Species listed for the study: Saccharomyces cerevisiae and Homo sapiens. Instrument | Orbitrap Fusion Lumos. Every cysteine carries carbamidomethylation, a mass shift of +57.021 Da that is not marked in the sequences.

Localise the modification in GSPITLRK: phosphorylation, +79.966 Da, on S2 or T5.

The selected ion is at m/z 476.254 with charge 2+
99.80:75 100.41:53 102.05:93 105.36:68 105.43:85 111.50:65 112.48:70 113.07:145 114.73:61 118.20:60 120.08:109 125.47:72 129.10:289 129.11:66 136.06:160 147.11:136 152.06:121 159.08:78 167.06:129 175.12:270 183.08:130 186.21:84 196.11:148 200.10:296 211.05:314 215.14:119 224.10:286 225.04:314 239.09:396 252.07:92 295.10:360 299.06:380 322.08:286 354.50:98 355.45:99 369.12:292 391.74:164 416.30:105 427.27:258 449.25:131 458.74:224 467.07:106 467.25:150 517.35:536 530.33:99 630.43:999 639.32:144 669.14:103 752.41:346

The position is S2, as in GS(ph)PITLRK. With the modification on S2 there is a fit to b3 at 322.08, y4 at 517.35 and y5 at 630.43; with it on T5 there is not.

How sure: 0.99
Identified fragments:
- y1-H2O, 129.10
- y1, 147.11
- b3-H3PO4, 224.10
- b3, 322.08
- y3, 416.30
- precursor-H3PO4^2+, 427.27
- precursor-H2O^2+, 467.25
- y4, 517.35
- y5, 630.43